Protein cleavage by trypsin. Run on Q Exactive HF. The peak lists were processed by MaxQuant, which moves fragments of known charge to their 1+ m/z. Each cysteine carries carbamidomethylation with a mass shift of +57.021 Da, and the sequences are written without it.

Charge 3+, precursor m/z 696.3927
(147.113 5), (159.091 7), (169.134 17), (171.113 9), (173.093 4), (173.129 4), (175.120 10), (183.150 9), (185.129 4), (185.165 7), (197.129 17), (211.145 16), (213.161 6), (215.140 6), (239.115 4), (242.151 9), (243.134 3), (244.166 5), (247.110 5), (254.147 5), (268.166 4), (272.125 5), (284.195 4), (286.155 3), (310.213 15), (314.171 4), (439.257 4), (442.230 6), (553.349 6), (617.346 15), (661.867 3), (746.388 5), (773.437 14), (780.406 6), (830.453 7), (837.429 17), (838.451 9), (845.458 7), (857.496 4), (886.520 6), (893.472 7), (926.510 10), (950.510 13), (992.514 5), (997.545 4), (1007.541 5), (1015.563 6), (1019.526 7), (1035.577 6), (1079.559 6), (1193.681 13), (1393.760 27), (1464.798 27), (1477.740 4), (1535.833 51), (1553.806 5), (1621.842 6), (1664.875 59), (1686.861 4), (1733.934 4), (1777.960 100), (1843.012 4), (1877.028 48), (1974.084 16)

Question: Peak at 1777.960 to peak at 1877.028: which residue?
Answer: Observed 99.068, residue mass 99.068, matched to valine (V).

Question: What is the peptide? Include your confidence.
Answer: LPVLEAAAEAAGRPTPAVTPR
Probability correct: 99%

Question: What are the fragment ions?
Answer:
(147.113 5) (?), (159.091 7) (?), (169.134 17) (int(PV-CO)), (171.113 9) (int(AV)), (173.093 4) (?), (173.129 4) (?), (175.120 10) (y1), (183.150 9) (a2), (185.129 4) (?), (185.165 7) (int(VL-CO)), (197.129 17) (int(PV)), (211.145 16) (b2), (213.161 6) (int(VL)), (215.140 6) (int(LE-CO)), (239.115 4) (?), (242.151 9) (?), (243.134 3) (int(LE)), (244.166 5) (?), (247.110 5) (?), (254.147 5) (?), (268.166 4) (int(PAV)), (272.125 5) (int(EAA)), (284.195 4) (?), (286.155 3) (?), (310.213 15) (b3), (314.171 4) (int(LEA)), (439.257 4) (int(PVLE)), (442.230 6) (?), (553.349 6) (?), (617.346 15) (?), (661.867 3) (y13^2), (746.388 5) (?), (773.437 14) (?), (780.406 6) (?), (830.453 7) (?), (837.429 17) (?), (838.451 9) (?), (845.458 7) (?), (857.496 4) (?), (886.520 6) (?), (893.472 7) (?), (926.510 10) (?), (950.510 13) (?), (992.514 5) (?), (997.545 4) (?), (1007.541 5) (?), (1015.563 6) (?), (1019.526 7) (?), (1035.577 6) (?), (1079.559 6) (?), (1193.681 13) (y12), (1393.760 27) (y14), (1464.798 27) (y15), (1477.740 4) (?), (1535.833 51) (y16), (1553.806 5) (?), (1621.842 6) (?), (1664.875 59) (y17), (1686.861 4) (?), (1733.934 4) (?), (1777.960 100) (y18), (1843.012 4) (?), (1877.028 48) (y19), (1974.084 16) (y20)

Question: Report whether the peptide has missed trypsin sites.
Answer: None present.

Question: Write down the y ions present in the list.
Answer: y1, y12, y13, y14, y15, y16, y17, y18, y19 and y20.